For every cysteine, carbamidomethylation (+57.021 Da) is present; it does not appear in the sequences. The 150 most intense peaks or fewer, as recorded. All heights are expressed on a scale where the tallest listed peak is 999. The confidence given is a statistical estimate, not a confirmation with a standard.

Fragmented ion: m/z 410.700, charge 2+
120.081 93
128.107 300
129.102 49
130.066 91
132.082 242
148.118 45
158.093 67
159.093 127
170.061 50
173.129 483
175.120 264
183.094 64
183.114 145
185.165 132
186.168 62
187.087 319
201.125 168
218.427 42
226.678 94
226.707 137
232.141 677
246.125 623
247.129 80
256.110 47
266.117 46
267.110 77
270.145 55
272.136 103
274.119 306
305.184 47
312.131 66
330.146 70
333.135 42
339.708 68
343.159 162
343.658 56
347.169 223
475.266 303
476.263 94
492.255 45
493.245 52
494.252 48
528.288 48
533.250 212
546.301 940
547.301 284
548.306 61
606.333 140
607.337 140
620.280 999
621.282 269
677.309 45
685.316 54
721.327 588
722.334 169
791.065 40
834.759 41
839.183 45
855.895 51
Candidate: VTSWDGR [0.99]
Modifications: none; Bonds covered: 6 of 6; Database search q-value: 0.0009; Protein match: 5-cytosine rRNA methyltransferase NSUN4 (NSUN4, Q96CB9); Location: 233-239; Protein's organism: Homo sapiens
Interpreted peaks: 158.09: y1-NH3; 159.09: immonium W; 173.13: a2; 175.12: y1; 183.11: b2-H2O; 201.13: b2; 232.14: y2; 246.13: int SW-CO; 247.13: int SW-CO isotope; 256.11: int SW-H2O; 270.15: b3-H2O; 274.12: int SW; 347.17: y3; 533.25: y4; 620.28: y5; 621.28: y5 isotope; 721.33: y6; 722.33: y6 isotope

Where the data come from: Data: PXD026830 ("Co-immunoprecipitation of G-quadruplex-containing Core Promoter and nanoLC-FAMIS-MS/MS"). The analysed material came from Homo sapiens. Conditions of this sample: strain: HEK293T; material: nuclear extract; extract: pull-down with biotinylated G4-containing core promoter DNA; treatment: vehicle (DMSO). The protease used was trypsin. Which instrument and fragmentation? Orbitrap Exploris 480 and HCD.